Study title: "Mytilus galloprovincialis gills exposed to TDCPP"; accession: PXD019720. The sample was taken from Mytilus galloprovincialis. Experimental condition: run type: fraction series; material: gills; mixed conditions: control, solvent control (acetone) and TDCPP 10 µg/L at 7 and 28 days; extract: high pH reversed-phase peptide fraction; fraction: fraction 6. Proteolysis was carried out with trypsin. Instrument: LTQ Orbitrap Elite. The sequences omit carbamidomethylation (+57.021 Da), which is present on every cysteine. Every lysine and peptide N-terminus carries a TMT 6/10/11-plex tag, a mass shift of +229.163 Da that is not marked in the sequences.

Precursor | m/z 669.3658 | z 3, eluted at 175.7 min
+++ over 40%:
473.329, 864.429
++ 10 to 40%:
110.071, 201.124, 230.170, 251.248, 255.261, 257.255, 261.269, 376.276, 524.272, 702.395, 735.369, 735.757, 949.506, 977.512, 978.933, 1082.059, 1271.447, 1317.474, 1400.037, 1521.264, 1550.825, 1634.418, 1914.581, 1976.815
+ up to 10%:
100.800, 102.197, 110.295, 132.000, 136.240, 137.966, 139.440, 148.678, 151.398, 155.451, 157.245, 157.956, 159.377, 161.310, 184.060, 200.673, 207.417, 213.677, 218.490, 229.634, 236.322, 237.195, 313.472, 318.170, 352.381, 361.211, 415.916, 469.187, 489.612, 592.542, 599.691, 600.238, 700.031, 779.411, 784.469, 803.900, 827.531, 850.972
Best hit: MYPWGIVEVDNPK
Conf.: confident
Modifications: only the fixed ones
Elemental formula: C88[13C]8H146N18[15N]2O24S
Calculated monoisotopic mass: 2005.0749 Da
Mass error: +0.4 ppm
Share of listed intensity explained: 36%
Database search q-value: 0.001
From protein: Septin (MGAL_10B031471, A0A8B6ET38)
Residues: 282-294
Taxon: Mytilus galloprovincialis
Neutral mass: 2005.076 Da
Order not fixed by the main ion series: P3-G5, V7-V9, D10-N11
Ion assignments:
376.276 → y1 +K
473.329 → y2 +P
702.395 → y4 +DN
361.211 → b1 +M
524.272 → b2 +Y
864.429 → b5 +PWG
977.512 → b6 +I
230.170 → intact tag